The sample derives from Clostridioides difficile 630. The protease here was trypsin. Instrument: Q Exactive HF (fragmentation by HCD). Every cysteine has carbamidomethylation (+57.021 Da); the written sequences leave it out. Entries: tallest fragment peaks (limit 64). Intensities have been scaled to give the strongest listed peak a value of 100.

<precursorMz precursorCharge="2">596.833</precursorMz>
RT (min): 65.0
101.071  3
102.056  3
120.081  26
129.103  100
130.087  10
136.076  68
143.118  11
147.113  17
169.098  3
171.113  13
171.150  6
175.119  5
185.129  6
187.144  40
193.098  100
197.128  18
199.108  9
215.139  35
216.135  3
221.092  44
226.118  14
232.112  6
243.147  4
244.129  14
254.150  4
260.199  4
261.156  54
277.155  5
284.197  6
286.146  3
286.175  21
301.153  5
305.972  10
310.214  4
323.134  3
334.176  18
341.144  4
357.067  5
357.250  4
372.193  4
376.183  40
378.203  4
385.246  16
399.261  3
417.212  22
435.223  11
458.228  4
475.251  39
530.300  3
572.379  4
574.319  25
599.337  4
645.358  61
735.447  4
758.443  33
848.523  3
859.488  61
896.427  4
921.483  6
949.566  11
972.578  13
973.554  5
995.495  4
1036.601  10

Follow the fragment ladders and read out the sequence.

The precursor sits at m/z 596.833 with charge 2+, so the neutral mass is 1191.651 Da.

Start at 19.018 (water plus a proton) and follow the y series from the C-terminus:
y1 147.113: +128.095 = K
y2 261.156: +114.043 = N
y3 376.183: +115.027 = D
y4 475.251: +99.068 = V
y5 574.319: +99.068 = V
y6 645.358: +71.039 = A
y7 758.443: +113.085 = L/I
y8 859.488: +101.045 = T
y9 972.578: +113.090 = L/I
Last y ion to MH+: 220.08 = a gap (could be G + Y, in either order)

Take a proton (1.007) as the start and read the b series from the N-terminus:
b2 221.092: +220.085 = a gap (could be G + Y, in either order)
b3 334.176: +113.084 = L/I
b4 435.223: +101.047 = T

Result: [220.085]LTLAVVDNK, incomplete where a mass is shown. L = Leu or Ile.

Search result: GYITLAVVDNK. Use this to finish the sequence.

220.085: GY, 220.085 by calculation
The peptide's calculated mass is 1191.650 Da.

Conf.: 99%
Matched peaks:
- 193.10: a2
- 129.10: y1-H2O
- 136.08: Imm-Y
- 645.36: y6
- 859.49: y8
- 261.16: y2
- 221.09: b2
- 376.18: y3
- 187.14: int. IT-CO
- 475.25: y4
- 215.14: int. IT
- 758.44: y7
- 574.32: y5
- 417.21: b4-H2O
- 286.18: int. TLA
- 334.18: b3
- 197.13: int. IT-H2O
- 147.11: y1
- 385.25: int. TLAV
- 244.13: y2-NH3
- 171.11: int. AV
- 972.58: y9
- 143.12: int. AV-CO
- 435.22: b4
- 130.09: y1-NH3
- 185.13: int. LA
- 284.20: int. LAV
- 277.16: int. YI
- 458.23: y4-NH3
- 243.15: y2-H2O
- 378.20: int. YIT
- 399.26: int. ITLA
- 530.30: b5-H2O